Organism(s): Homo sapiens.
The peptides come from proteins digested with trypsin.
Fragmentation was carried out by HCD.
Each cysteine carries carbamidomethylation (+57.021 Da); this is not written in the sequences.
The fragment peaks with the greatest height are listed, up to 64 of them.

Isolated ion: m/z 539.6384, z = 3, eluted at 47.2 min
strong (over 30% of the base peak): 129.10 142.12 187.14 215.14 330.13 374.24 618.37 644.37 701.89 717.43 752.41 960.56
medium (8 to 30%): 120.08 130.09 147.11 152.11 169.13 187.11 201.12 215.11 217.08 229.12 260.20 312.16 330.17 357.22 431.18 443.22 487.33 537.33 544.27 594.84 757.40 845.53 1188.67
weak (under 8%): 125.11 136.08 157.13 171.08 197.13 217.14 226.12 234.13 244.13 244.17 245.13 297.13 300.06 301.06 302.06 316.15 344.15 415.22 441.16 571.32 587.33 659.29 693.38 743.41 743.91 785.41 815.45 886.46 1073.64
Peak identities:
* 147.11 = y(1) +K
* 260.20 = y(2) +L
* 374.24 = y(3) +N
* 487.33 = y(4) +I
* 244.17 = y(4)^2+
* 618.37 = y(5) +M
* 717.43 = y(6) +V
* 845.53 = y(7) +K
* 960.56 = y(8) +D
* 1073.64 = y(9) +I
* 537.33 = y(9)^2+
* 1188.67 = y(10) +D
* 594.84 = y(10)^2+
* 644.37 = y(11)^2+ +V
* 701.89 = y(12)^2+ +D
* 752.41 = y(13)^2+ +T
* 215.14 = b(2) +IT
* 330.17 = b(3) +D
* 544.27 = b(5) +VD
* 129.10 = y(1)-18
* 130.09 = y(1)-17
* 357.22 = y(3)-17
* 693.38 = y(12)-17^2+
* 743.41 = y(13)-18^2+
* 197.13 = b(2)-18
* 312.16 = b(3)-18
* 187.14 = a(2)
* 187.11 = internal DV-28
* 201.12 = internal DI-28
* 215.11 = internal DV
* 217.08 = internal TD
* 217.14 = internal MI-28
* 229.12 = internal DI
* 244.13 = internal DK
* 245.13 = internal MI
* 316.15 = internal TDV
* 330.13 = internal DVD
* 344.15 = internal DID
* 431.18 = internal TDVD
* 443.22 = internal DVDI
* 743.91 = y(13)-18^2+ isotope
Call: ITDVDIDKVMINLK 99%
Chemical formula: C71H125N17O23S; Backbone bonds with an ion: 13 of 13; Protein: Mediator of RNA polymerase II transcription subunit 16 (MED16, Q9Y2X0); Taxon: Homo sapiens; Precursor neutral mass: 1615.893 Da